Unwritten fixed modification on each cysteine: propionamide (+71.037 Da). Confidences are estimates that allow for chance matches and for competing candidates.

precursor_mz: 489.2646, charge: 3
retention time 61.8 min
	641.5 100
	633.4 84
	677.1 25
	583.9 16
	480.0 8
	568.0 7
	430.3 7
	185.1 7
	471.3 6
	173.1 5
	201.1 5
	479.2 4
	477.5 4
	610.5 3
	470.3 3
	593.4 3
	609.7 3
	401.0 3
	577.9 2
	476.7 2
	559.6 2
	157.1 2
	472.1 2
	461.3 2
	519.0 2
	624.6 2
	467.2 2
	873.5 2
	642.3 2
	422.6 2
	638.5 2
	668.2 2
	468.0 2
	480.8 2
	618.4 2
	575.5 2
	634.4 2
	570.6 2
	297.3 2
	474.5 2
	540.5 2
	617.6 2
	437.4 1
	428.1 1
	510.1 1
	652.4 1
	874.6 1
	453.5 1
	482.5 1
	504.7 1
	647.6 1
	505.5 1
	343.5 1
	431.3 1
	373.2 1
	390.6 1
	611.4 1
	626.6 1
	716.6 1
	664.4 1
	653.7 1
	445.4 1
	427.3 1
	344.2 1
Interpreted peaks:
ion	m/z
y4+	430.3
y5+	593.4
y10++	568.0
y11++	641.5
y12++	677.1
b2+	185.1
b8+	873.5
b9++	519.0
y4+ isotope	431.3
b8+ isotope	874.6
Peptide call: IAFDKINAYGTPR, probability 0.99
Calculated monoisotopic mass: 1464.7725 Da
Precursor mass error: -0.4 ppm
Explained intensity: 42%
Backbone bonds with an ion: 5 of 12
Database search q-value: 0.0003

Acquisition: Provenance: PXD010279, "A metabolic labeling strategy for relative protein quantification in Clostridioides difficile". Species of origin: Clostridioides difficile 630. The sample: strain: 630Δerm; material: cells; extract: cytosolic protein fraction; medium: brain heart infusion (BHI) complex medium; time: late exponential phase; internal standard: 15N-labelled cells grown on 15N-CDCM. Protease: trypsin. Instrument: LTQ Orbitrap Velos, CID. MS2 resolution: low (0.5 m/z tolerance).